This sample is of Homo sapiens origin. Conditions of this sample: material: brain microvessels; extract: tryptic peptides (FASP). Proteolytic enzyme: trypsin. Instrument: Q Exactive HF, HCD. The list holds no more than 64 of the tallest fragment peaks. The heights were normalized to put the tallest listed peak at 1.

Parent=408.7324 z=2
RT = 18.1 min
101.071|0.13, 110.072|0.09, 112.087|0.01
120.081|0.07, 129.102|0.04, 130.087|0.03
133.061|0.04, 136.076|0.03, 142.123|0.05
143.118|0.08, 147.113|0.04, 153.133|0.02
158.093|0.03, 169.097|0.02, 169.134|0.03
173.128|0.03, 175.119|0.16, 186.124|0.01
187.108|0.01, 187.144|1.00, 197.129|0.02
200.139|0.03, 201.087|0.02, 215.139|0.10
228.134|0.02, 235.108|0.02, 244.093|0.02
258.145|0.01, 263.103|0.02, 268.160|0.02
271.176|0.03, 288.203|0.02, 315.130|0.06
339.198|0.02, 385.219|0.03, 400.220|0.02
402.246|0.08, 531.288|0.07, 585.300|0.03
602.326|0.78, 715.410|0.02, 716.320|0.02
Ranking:
#1 TIAENIR (secure, 99%)
Modifications: none; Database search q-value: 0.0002; Neutral mass: 815.450 Da; Cleavage: one end was not made by the enzyme; Order taken from the database: none
Fragment ions: 187.144 [a2+]; 602.326 [y5+]; 175.119 [y1+]; 215.139 [b2+]; 402.246 [y3+]; 531.288 [y4+]; 315.130 [int AEN]; 385.219 [y3-NH3+]; 200.139 [int NI-CO]; 158.093 [y1-NH3+]; 585.300 [y5-NH3+]; 271.176 [y2-NH3+]; 400.220 [precursor-NH3++]; 201.087 [int AE]; 715.410 [y6+]; 288.203 [y2+]; 228.134 [int NI]; 197.129 [b2-H2O+]; 244.093 [int EN]; 112.087 [imm(R-NH3)]